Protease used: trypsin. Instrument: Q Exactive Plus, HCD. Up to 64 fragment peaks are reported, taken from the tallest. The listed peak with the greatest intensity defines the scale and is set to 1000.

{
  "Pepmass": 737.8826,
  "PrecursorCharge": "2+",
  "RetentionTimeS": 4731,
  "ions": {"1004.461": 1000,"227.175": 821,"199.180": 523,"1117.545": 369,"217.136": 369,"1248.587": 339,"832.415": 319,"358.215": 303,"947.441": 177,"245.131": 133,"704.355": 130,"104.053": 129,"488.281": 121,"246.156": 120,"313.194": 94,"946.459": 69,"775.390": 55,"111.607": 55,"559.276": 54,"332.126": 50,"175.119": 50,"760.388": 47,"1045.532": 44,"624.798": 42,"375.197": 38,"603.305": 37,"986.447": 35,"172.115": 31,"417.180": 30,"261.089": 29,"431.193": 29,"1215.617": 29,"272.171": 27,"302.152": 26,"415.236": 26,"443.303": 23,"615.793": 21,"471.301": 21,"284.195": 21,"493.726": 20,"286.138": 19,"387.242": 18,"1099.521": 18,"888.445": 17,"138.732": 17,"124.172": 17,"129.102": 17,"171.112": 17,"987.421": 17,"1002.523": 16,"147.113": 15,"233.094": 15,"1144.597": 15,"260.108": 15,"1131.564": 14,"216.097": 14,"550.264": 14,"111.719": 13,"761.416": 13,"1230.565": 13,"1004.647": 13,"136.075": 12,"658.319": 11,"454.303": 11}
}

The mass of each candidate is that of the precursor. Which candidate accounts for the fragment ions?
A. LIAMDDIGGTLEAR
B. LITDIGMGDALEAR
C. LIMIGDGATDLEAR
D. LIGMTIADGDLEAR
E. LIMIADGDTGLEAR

Option C, LIMIGDGATDLEAR. b and y ion matches: 7 for A, 7 for B, 17 for C, 10 for D and 12 for E.

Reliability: 0.99
Fragment annotation:
175.12	y1
246.16	y2
375.20	y3
488.28	y4
603.31	y5
704.36	y6
775.39	y7
832.42	y8
947.44	y9
1004.46	y10
1117.55	y11
559.28	y11 2+
1248.59	y12
624.80	y12 2+
227.18	b2
358.22	b3
471.30	b4
986.45	y10-H2O
493.73	y10-H2O 2+
1230.57	y12-H2O
615.79	y12-H2O 2+
199.18	a2
443.30	a4
171.11	internal IG
217.14	internal IM-CO
245.13	internal IM
286.14	internal IGD
302.15	internal MIG
415.24	internal IMIG
417.18	internal MIGD
104.05	Imm-M
Probable second peptide in the scan: MEAVVWGGEELGAK (2+), giving y1 147.11, b2 261.09, b3 332.13, b4 431.19, y9 946.46, y10 1045.53, y11 1144.60